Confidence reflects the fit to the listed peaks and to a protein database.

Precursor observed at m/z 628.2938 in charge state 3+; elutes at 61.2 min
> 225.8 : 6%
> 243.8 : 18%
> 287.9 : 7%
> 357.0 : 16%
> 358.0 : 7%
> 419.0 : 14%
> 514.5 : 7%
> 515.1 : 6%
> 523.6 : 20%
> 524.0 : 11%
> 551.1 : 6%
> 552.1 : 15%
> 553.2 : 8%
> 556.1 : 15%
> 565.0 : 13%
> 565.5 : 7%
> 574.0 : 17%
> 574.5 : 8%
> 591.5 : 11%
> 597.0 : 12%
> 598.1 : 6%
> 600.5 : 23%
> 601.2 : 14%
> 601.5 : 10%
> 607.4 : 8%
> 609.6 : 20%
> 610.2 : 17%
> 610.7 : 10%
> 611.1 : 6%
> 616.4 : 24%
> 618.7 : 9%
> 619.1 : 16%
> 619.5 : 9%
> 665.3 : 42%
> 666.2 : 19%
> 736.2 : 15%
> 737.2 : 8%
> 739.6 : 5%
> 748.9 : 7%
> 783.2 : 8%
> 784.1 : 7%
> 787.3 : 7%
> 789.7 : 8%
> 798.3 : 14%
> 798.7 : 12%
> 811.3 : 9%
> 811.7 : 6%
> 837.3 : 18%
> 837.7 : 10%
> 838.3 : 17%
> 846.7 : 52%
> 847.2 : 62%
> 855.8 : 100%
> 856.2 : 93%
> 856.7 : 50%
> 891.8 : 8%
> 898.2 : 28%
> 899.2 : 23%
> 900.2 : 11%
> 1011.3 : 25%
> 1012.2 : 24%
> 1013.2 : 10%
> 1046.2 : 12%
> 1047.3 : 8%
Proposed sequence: TADVDHDYETAIELYK [0.99]
Modified residues: none
Elemental formula: C83H123N19O31
Intensity explained: 34%
Backbone bonds with an ion: 9 of 15
Interpreted peaks:
y14++: 855.8
y14-H2O++: 846.7
y5: 665.3
b9++: 523.6
b11++: 609.6
y7: 837.3
b10++: 574.0
y4: 552.1
y6: 736.2
y13++: 798.3
b9: 1046.2
y15++: 891.8
y6 iso1: 737.2
b9 iso1: 1047.3
b3: 287.9
y12++: 748.9
b9-H2O++: 514.5
b14++: 787.3
y12-H2O++: 739.6

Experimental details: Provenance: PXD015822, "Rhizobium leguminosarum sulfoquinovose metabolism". The specimen is from Rhizobium cf. leguminosarum. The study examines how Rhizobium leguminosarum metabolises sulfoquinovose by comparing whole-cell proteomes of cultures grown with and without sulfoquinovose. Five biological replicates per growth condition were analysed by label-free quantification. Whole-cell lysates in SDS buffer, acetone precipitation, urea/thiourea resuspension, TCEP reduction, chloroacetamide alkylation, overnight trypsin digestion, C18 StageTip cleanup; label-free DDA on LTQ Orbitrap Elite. Conditions of this sample: material: whole cell lysate; treatment: sulfoquinovose. Proteolysis was carried out with trypsin. Acquired on LTQ Orbitrap Elite with CID. Fragment tolerance: 0.5 m/z.